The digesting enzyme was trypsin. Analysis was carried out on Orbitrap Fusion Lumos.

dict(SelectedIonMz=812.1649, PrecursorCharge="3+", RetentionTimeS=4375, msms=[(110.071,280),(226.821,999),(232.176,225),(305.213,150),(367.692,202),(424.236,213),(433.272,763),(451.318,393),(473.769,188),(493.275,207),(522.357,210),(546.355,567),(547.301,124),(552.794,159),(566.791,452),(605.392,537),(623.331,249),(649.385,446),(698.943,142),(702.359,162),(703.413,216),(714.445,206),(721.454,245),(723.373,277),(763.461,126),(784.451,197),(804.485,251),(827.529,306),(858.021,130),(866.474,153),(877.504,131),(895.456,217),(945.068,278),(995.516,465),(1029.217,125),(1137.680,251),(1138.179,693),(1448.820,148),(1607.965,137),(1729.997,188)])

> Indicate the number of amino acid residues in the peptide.
Residues: 14.

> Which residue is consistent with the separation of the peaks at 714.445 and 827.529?
The residue mass of leucine or isoleucine (L/I) is 113.084, which matches the gap of 113.084.

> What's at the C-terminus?
That is lysine (K).

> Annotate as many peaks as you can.
451.318 = y1, 522.357 = y2, 721.454 = y4, 1607.965 = y9, 804.485 = y9++, 945.068 = y12++, 433.272 = b1, 546.355 = b2, 714.445 = b4, 827.529 = b5, 305.213 = whole tag

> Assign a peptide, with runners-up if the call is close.
[+304.2071]-QLPALPDELK[+304.2071]AQAK[+304.2071] (confident)